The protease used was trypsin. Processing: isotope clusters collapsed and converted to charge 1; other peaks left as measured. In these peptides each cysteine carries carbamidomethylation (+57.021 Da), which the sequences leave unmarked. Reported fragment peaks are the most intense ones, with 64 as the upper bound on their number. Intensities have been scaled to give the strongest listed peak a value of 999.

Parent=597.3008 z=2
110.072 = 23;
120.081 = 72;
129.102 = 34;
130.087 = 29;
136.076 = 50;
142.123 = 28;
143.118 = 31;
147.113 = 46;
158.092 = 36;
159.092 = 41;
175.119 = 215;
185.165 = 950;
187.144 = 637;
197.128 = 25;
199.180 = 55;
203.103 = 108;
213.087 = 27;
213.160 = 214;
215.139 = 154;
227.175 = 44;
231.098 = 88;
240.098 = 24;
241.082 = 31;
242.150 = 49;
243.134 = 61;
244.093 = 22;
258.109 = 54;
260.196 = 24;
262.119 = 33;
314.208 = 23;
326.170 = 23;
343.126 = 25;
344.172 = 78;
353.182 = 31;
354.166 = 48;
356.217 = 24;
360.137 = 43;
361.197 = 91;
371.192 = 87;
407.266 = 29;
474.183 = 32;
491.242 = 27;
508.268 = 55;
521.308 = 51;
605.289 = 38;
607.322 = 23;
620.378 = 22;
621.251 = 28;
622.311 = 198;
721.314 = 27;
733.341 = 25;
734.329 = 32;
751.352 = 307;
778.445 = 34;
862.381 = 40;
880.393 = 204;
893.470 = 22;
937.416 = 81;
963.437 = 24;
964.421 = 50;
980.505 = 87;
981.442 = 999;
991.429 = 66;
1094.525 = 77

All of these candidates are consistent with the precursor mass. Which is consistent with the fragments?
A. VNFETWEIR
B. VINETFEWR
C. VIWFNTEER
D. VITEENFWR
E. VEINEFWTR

D fits best.

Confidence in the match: 99%
Peak assignments:
120.08 → imm(F)
158.09 → y(1)-NH3
159.09 → imm(W)
175.12 → y(1)
185.17 → a(2)
187.14 → internal-IT-CO
197.13 → internal-IT-H2O
203.10 → internal-TE-CO
213.09 → internal-TE-H2O
213.16 → b(2)
215.14 → internal-IT
231.10 → internal-TE
244.09 → internal-EN
262.12 → internal-NF
314.21 → b(3)
344.17 → y(2)-NH3
360.14 → internal-TEE
361.20 → y(2)
474.18 → internal-TEEN
491.24 → y(3)-NH3
508.27 → y(3)
605.29 → y(4)-NH3
622.31 → y(4)
733.34 → y(5)-H2O
734.33 → y(5)-NH3
751.35 → y(5)
862.38 → y(6)-H2O
880.39 → y(6)
963.44 → y(7)-H2O
964.42 → y(7)-NH3
981.44 → y(7)
1094.53 → y(8)